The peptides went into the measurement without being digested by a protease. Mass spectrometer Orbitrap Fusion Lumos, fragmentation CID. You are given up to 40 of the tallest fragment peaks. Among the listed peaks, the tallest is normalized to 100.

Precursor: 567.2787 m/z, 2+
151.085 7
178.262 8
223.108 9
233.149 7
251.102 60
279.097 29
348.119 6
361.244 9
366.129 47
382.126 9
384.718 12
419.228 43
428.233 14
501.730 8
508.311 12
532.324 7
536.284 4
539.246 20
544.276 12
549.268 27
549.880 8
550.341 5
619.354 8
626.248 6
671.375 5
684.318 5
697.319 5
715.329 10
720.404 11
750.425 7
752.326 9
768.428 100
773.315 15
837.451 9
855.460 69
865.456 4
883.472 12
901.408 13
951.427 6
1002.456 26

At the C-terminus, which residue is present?
It is leucine or isoleucine (L/I).

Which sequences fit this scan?
DYSPYFKTI
Reliability: 0.99

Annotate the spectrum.
233.149: y2, 251.102: a2, 279.097: b2, 348.119: b3-H2O, 361.244: y3, 366.129: b3, 384.718: y6^2+, 419.228: y7-H2O^2+, 428.233: y7^2+, 501.730: b8^2+, 508.311: y4, 536.284: internal PYFK, 626.248: b5, 671.375: y5, 750.425: y6-H2O, 768.428: y6, 773.315: b6, 837.451: y7-H2O, 855.460: y7, 901.408: b7, 1002.456: b8

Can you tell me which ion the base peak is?
The ion y6 accounts for m/z 768.428: the last 6 residues (PYFKTI), charge 1+.

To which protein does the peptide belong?
Keratin, type I cytoskeletal 14 (KRT14, P02533), residues 161 to 169; it is shared, with other genes numbering 1.

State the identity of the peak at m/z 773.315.
That peak, m/z 773.315, is b6: the first 6 residues (DYSPYF), charge 1+.

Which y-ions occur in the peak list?
y2, y3, y4, y5, y6 and y7.